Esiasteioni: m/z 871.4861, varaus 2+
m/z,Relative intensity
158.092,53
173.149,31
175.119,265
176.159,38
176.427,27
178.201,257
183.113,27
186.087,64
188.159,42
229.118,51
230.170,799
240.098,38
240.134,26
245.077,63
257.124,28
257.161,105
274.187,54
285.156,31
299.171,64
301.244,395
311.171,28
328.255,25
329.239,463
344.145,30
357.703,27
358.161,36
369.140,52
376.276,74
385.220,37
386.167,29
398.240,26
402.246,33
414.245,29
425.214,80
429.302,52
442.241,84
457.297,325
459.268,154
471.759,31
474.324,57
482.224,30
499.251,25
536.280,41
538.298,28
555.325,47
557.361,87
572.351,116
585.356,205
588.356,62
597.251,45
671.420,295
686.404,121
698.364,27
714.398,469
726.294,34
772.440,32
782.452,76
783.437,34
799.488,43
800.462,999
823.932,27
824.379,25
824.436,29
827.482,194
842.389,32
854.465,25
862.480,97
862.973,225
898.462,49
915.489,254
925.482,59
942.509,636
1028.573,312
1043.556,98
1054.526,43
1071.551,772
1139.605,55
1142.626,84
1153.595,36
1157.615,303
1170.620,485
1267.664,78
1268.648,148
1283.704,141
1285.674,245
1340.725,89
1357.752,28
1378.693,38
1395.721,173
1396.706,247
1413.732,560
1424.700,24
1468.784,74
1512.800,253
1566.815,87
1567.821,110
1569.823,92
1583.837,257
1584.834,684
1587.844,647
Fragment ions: 175.119 y1 +R, 274.187 y2 +V, 402.246 y3 +Q, 459.268 y4 +G, 572.351 y5 +I, 671.420 y6 +V, 800.462 y7 +E, 915.489 y8 +D, 1028.573 y9 +I, 1157.615 y10 +E, 1285.674 y11 +Q, 1413.732 y12 +Q, 329.239 b1 +(+229.16)-V, 457.297 b2 +Q, 585.356 b3 +Q, 714.398 b4 +E, 827.482 b5 +I, 942.509 b6 +D, 1071.551 b7 +E, 1170.620 b8 +V, 1283.704 b9 +I, 1340.725 b10 +G, 1468.784 b11 +Q, 158.092 y1-NH3, 257.161 y2-NH3, 385.220 y3-NH3, 442.241 y4-NH3, 555.325 y5-NH3, 782.452 y7-H2O, 783.437 y7-NH3, 898.462 y8-NH3, 1139.605 y10-H2O, 1267.664 y11-H2O, 1268.648 y11-NH3, 1395.721 y12-H2O, 1396.706 y12-NH3, 698.364 y12-H2O^2, 925.482 b6-NH3, 1054.526 b7-NH3, 1153.595 b8-NH3, 301.244 a1, 429.302 a2, 557.361 a3, 686.404 a4, 799.488 a5, 1043.556 a7, 1142.626 a8, 862.480 p-H2O^2, 862.973 p-NH3^2, 186.087 GQ internal, 229.118 ID internal, 245.077 DE internal, 257.124 QQ internal, 285.156 GQV internal, 299.171 IGQ internal, 344.145 DEV internal, 358.161 EID internal, 386.167 QQE internal, 398.240 VIGQ internal, 499.251 QQEI internal, 230.170 cleaved tag
Putative IDs:
- (+229.16)-VQQEIDEVIGQVR 0.99
Formula: C72[13C]4H129N20[15N]O25 | Calculated mass: 1740.9573 Da | Intensity explained: 76% | Neutral mass: 1740.958 Da | Order taken from the database: none

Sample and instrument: Sample from Mus musculus. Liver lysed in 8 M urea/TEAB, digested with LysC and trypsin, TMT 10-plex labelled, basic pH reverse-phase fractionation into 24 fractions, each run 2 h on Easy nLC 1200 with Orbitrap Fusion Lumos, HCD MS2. Sample conditions: run type: fraction series; material: liver; genotype: Hlcs floxed; time: 24 h fasted; tmt mix: eGFP-injected control and iCre-injected Hlcs liver knockout; fraction: 17. The digestion used trypsin. How were the spectra acquired? On Orbitrap Fusion Lumos, using HCD.